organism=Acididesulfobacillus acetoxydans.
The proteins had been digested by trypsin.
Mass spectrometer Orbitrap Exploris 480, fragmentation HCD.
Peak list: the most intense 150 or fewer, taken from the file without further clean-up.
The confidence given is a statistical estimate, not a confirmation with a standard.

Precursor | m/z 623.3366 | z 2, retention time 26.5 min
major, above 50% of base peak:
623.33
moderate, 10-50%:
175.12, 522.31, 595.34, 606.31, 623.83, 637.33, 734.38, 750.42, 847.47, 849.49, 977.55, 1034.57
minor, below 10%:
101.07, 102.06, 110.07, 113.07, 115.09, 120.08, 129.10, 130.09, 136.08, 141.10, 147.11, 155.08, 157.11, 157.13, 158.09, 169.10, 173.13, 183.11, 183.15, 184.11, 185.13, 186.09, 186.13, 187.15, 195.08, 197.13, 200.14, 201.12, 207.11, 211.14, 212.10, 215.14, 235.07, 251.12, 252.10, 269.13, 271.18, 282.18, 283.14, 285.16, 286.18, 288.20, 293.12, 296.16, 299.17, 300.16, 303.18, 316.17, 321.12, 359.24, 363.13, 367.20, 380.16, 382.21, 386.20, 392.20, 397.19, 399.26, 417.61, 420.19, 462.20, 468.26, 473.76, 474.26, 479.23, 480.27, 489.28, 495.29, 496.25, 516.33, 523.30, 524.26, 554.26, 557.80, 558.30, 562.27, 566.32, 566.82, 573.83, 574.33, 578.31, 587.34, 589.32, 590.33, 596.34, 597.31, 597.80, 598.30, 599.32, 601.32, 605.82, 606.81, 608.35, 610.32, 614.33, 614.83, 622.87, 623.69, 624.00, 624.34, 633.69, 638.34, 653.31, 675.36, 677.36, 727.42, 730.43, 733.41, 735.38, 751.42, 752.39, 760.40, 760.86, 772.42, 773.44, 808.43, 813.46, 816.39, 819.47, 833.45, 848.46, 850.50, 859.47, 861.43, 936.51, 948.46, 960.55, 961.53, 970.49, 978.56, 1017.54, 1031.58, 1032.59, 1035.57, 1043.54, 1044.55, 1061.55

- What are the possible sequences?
  NPGQVLDYALR (0.99)

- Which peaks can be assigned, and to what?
  y1+ +R: 175.12
y2+ +L: 288.20
y3+ +A: 359.24
y4+ +Y: 522.31
y5+ +D: 637.33
y6+ +L: 750.42
y7+ +V: 849.49
y8+ +Q: 977.55
y8++: 489.28
y9+ +G: 1034.57
y10++ +P: 566.32
b2+ +NP: 212.10
b3+ +G: 269.13
b4+ +Q: 397.19
b5+ +V: 496.25
y1-H2O+: 157.11
y1-NH3+: 158.09
y2-NH3+: 271.18
y6-NH3++: 367.20
y8-H2O++: 480.27
y9-NH3+: 1017.54
y10-NH3++: 557.80
b2-NH3+: 195.08
b3-H2O+: 251.12
b3-NH3+: 252.10
b4-NH3+: 380.16
b5-NH3+: 479.23
a2+: 184.11
a5+: 468.26
parent-H2O++: 614.33
parent-NH3++: 614.83
parent++: 623.33
internal PG: 155.08
internal AL-CO: 157.13
internal AL: 185.13
internal GQ: 186.09
internal PGQ: 283.14
internal GQV: 285.16
internal PGQV: 382.21
internal PGQVL: 495.29
internal PGQVLD: 610.32
Q immonium: 101.07
Y immonium: 136.08
y10-NH3++ isotope: 558.30
y10++ isotope: 566.82
parent++ isotope: 623.83
parent++ 2nd isotope: 624.34
y5+ isotope: 638.34
y6+ isotope: 751.42
y7+ isotope: 850.50
y8+ isotope: 978.56
y9+ isotope: 1035.57
Probable co-eluting peptide: TLAILGSTGSIGR/2 at m/z 623.37, with b2+ 215.14, b3+ 286.18, b4+ 399.26, y6+ 590.33, y7+ 677.36, y8+ 734.38, y9+ 847.47, y10+ 960.55